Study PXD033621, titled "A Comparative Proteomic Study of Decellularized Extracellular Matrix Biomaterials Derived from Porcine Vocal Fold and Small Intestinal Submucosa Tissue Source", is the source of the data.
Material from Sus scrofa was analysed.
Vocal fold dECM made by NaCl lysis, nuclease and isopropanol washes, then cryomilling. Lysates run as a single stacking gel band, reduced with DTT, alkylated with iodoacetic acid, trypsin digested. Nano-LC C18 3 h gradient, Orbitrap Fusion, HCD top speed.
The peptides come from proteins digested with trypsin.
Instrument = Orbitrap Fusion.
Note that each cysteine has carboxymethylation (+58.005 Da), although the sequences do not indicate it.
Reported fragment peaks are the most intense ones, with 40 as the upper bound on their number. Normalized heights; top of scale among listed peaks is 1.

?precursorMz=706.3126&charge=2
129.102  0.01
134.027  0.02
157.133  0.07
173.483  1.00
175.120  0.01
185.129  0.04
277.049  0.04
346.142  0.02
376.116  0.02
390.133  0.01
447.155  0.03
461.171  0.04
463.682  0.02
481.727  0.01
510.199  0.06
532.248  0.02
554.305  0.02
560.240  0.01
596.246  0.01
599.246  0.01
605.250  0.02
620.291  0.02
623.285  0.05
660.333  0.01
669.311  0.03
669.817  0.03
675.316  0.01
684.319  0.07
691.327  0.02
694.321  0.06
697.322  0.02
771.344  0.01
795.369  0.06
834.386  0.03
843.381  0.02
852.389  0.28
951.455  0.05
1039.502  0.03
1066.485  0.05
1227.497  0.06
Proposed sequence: ALCDVGTAISCSR
Confidence: 99%
PTMs: only the fixed ones | Molecular formula: C55H94N16O23S2 | Mass error: -0.9 ppm | Share of listed intensity explained: 41% | Bond coverage: 9 of 12 | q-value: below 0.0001
Explained peaks:
129.102  0.01 = ?
134.027  0.02 = ?
157.133  0.07 = a2
173.483  1.00 = ?
175.120  0.01 = y1
185.129  0.04 = b2
277.049  0.04 = ?
346.142  0.02 = b3
376.116  0.02 = internal-CDV
390.133  0.01 = internal-LCD
447.155  0.03 = ?
461.171  0.04 = b4
463.682  0.02 = ?
481.727  0.01 = ?
510.199  0.06 = y4
532.248  0.02 = a5
554.305  0.02 = ?
560.240  0.01 = b5
596.246  0.01 = ?
599.246  0.01 = b6-H2O
605.250  0.02 = y11-H2O 2+
620.291  0.02 = ?
623.285  0.05 = y5
660.333  0.01 = ?
669.311  0.03 = ?
669.817  0.03 = ?
675.316  0.01 = ?
684.319  0.07 = ?
691.327  0.02 = ?
694.321  0.06 = y6
697.322  0.02 = ?
771.344  0.01 = ?
795.369  0.06 = y7
834.386  0.03 = y8-H2O
843.381  0.02 = ?
852.389  0.28 = y8
951.455  0.05 = y9
1039.502  0.03 = ?
1066.485  0.05 = y10
1227.497  0.06 = y11